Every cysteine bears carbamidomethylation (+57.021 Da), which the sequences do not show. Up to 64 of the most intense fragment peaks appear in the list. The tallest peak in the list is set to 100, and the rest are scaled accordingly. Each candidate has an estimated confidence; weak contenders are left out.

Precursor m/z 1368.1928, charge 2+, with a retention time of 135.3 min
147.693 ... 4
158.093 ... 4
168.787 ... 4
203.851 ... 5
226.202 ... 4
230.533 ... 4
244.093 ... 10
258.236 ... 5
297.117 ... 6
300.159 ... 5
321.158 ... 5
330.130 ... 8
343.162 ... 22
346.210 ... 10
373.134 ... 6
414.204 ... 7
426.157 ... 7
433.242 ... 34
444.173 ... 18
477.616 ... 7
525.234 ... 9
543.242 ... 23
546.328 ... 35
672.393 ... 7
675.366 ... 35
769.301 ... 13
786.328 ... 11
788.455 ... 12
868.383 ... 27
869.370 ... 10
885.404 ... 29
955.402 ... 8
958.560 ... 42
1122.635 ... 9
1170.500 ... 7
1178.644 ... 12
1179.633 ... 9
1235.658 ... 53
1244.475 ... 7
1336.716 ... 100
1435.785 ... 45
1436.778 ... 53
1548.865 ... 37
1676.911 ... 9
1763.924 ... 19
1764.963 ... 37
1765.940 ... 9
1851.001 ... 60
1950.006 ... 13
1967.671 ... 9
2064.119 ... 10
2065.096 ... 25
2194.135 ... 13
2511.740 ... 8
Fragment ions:
| m/z | ion |
|---|---|
| 244.093 | b3 |
| 330.130 | internal EEA |
| 343.162 | internal VEN |
| 346.210 | y3 |
| 373.134 | b4 |
| 426.157 | b5-H2O |
| 433.242 | y4 |
| 444.173 | b5 |
| 525.234 | b6-H2O |
| 543.242 | b6 |
| 546.328 | y5 |
| 675.366 | y6 |
| 769.301 | b8-NH3 |
| 786.328 | b8 |
| 788.455 | y7 |
| 868.383 | b9-NH3 |
| 885.404 | b9 |
| 955.402 | b10-NH3 |
| 958.560 | y9 |
| 1170.500 | b12-NH3 |
| 1178.644 | y11 |
| 1235.658 | y12 |
| 1336.716 | y13 |
| 1435.785 | y14 |
| 1436.778 | y14+i |
| 1548.865 | y15 |
| 1676.911 | y16 |
| 1851.001 | y18 |
| 2064.119 | y20 |
Interpretation: GGEEAVENVSSQLVTGGYGLLELSQAK (99%)
Molecular formula: C117H191N31O44
Calculated mass: 2734.3661 Da
Precursor mass error: +1.8 ppm
Backbone bonds with an ion: 19 of 26
Organism: Bdellovibrio bacteriovorus
Observed mass: 2734.371 Da

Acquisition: Digestion enzyme: trypsin. Peptide fragmentation: HCD.